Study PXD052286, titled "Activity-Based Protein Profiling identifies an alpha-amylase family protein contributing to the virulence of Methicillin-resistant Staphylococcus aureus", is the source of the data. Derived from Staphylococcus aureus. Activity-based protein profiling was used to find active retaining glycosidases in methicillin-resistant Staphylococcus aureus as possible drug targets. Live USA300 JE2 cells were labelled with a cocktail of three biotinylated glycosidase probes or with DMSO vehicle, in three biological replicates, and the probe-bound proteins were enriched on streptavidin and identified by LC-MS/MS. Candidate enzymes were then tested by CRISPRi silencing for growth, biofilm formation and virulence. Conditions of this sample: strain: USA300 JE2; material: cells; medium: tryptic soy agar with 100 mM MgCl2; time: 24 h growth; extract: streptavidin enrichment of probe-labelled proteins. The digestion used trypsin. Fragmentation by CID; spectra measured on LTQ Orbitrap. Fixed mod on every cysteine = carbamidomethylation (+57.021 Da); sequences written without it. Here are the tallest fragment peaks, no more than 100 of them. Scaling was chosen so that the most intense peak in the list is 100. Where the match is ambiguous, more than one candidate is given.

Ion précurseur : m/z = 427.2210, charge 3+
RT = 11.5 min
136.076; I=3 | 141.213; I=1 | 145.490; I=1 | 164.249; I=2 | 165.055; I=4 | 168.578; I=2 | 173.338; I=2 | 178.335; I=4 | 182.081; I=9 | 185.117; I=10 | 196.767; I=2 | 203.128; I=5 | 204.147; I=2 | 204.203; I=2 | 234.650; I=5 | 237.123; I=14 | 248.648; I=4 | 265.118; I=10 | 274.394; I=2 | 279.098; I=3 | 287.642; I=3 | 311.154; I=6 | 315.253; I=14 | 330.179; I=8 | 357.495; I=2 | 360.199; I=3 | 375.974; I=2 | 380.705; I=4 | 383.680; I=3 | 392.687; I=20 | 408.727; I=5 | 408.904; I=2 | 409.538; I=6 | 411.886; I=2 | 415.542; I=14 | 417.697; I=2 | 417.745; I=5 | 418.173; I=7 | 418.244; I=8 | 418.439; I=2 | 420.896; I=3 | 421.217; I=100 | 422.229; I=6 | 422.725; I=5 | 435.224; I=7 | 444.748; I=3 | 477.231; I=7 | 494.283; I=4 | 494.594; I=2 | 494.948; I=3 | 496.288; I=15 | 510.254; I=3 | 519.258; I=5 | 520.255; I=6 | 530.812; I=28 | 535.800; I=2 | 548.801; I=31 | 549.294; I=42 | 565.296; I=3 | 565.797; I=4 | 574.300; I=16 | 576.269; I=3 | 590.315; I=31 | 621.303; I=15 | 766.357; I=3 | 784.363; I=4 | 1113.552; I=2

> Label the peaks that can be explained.
y4 at 520.26 | y5 +T at 621.30 | y5^2 at 311.15 | y6 +Y at 784.36 | y6^2 at 392.69 | y9^2 +PGV at 519.26 | b5 at 496.29 | b5^2 at 248.65 | b6^2 +Y at 330.18 | b7^2 +T at 380.71 | b8^2 +K at 444.75 | b9^2 +V at 494.28 | b10^2 +C at 574.30 | y6-H2O at 766.36 | y6-H2O^2 at 383.68 | y9-H2O^2 at 510.25 | b10-H2O^2 at 565.30 | prec-H2O^3 at 421.22 | YT-CO internal at 237.12 | YT internal at 265.12 | imm. Y at 136.08 | b10-H2O^2 13C at 565.80

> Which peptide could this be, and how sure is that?
1) NKPGVYTKVCN (0.99)

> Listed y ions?
y4, y5, y6 and y9.

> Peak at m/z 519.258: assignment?
Assignment for m/z 519.258: y9^2, i.e. the last 9 residues (PGVYTKVCN), charge 2+.

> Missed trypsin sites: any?
1 found, after K8.